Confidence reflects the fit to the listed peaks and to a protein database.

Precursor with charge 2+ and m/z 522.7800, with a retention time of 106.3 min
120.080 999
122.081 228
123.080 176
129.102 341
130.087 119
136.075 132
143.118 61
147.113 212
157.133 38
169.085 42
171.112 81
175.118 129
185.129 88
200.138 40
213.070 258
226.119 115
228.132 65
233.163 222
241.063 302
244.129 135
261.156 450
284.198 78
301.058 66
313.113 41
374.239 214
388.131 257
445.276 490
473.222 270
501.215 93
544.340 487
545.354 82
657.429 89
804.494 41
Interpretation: C[Pyro-carbamidomethyl]PFIVALNK
ID confidence: likely, 75%
Other possibilities: none close
Neutral mass: 1043.545 Da
Marked peaks:
* 147.113 = y1
* 261.156 = y2
* 374.239 = y3
* 445.276 = y4
* 544.340 = y5
* 657.429 = y6
* 804.494 = y7
* 241.063 = b2
* 388.131 = b3
* 501.215 = b4
* 129.102 = y1-H2O
* 130.087 = y1-NH3
* 244.129 = y2-NH3
* 213.070 = a2
* 473.222 = a4
* 143.118 = VA-CO internal
* 157.133 = AL-CO internal
* 171.112 = VA internal
* 185.129 = AL internal
* 200.138 = LN-CO internal
* 228.132 = LN internal
* 284.198 = IVA internal
* 120.080 = F immonium

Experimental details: Source species: Rattus norvegicus. The peptides result from digestion with trypsin. The data come from Q Exactive.